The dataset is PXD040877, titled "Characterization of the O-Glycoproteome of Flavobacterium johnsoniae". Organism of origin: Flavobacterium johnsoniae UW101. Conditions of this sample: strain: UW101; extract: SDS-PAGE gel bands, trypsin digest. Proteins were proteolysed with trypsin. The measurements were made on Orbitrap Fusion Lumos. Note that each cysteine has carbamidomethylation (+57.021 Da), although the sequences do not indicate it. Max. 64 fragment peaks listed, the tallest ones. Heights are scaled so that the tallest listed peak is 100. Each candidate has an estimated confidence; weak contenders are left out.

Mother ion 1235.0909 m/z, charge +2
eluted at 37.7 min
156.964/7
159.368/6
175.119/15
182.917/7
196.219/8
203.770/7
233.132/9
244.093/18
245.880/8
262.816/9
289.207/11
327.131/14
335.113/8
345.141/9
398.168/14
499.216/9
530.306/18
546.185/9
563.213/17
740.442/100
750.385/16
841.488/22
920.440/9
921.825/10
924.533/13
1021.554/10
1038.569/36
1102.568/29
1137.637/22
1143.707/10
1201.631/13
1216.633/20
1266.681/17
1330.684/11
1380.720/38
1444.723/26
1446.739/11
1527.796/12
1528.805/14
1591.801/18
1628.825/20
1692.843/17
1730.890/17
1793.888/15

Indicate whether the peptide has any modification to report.
Yes - oxidation on M5 and oxidation on M14.

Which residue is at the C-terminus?
R (arginine).

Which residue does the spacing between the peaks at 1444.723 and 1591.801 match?
They sit 147.078 apart, and that matches phenylalanine (F) (residue mass 147.068).

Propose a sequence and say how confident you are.
NETAM(+15.99)LTTFNEVNM(+15.99)TPINQIR 0.99

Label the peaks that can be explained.
175.119 y1, 244.093 b2, 327.131 b3-H2O, 345.141 b3, 398.168 b4-H2O, 499.216 b5-CH4SO, 530.306 y4, 546.185 b5-NH3, 563.213 b5, 740.442 y6, 841.488 y7, 924.533 y8-CH4SO, 1038.569 y9-CH4SO, 1102.568 y9, 1137.637 y10-CH4SO, 1201.631 y10, 1266.681 y11-CH4SO, 1330.684 y11, 1380.720 y12-CH4SO, 1444.723 y12, 1527.796 y13-CH4SO, 1528.805 y13-CH4SO M+1, 1591.801 y13, 1692.843 y14, 1793.888 y15